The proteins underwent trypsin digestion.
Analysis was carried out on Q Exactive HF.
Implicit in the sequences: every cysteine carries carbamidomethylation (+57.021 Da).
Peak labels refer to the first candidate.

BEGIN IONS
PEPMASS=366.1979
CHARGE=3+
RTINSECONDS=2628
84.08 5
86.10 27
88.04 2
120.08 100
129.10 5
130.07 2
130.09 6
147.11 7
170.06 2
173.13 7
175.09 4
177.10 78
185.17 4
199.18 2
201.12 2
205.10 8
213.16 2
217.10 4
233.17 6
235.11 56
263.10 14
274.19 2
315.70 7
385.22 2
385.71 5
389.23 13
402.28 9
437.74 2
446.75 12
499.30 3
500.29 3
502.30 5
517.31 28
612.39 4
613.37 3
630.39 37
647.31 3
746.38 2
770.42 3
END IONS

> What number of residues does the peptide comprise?
Number of residues: 9.

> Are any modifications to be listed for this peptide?
None.

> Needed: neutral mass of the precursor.
1095.572 Da = 3 × (m/z − 1.00728).

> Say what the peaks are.
120.08 -> imm F, 177.10 -> a2, 235.11 -> int DF-CO, 630.39 -> y5, 517.31 -> y4, 86.10 -> imm L/I, 263.10 -> int DF, 389.23 -> y6(2+), 446.75 -> y7(2+), 205.10 -> b2, 315.70 -> y5(2+), 147.11 -> y1, 130.09 -> y1-NH3, 129.10 -> y1-H2O, 84.08 -> imm K-NH3, 612.39 -> y5-H2O, 499.30 -> y4-H2O, 613.37 -> y5-NH3, 500.29 -> y4-NH3, 385.22 -> int IRD, 88.04 -> imm D, 437.74 -> y7-H2O(2+)

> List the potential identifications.
FGDFIRDVK
Conf.: 0.95
Other contenders: FGDFIDRVK (confidence 0.05)
These differ by one swap of neighbours.

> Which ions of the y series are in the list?
y1, y4, y5, y6 and y7.

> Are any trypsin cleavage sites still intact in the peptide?
Total missed: 1 (after R6).